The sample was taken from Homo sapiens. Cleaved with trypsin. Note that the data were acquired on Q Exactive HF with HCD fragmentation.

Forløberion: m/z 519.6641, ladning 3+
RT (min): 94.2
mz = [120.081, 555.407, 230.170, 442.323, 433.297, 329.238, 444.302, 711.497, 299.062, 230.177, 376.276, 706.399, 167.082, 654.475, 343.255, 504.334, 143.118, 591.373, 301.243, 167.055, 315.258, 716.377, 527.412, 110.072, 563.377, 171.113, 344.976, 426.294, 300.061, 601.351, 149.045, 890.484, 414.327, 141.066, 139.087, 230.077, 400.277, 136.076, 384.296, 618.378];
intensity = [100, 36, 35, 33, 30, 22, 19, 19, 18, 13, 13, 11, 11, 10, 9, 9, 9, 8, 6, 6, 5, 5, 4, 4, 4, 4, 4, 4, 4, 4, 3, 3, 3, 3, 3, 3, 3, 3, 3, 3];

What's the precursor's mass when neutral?
1555.970 Da, where the mass equals 3 times (m/z − 1.00728).

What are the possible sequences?
[TMT6plex]-VIIVGLDNAGK[TMT6plex] 0.99

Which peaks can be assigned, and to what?
376.276 [y1], 433.297 [y2], 504.334 [y3], 618.378 [y4], 329.238 [b1], 442.323 [b2], 555.407 [b3], 654.475 [b4], 711.497 [b5], 601.351 [y4-NH3], 716.377 [y5-NH3], 301.243 [a1], 414.327 [a2], 527.412 [a3], 143.118 [internal GL-CO], 171.113 [internal GL], 230.077 [internal DN], 230.170 [cleaved tag]

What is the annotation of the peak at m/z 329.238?
At m/z 329.238: b1, corresponding to the first residue (V), charge 1+.

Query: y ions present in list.
y1, y2, y3 and y4.

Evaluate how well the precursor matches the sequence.
+0.1 ppm, based on a calculated m/z of 519.6641.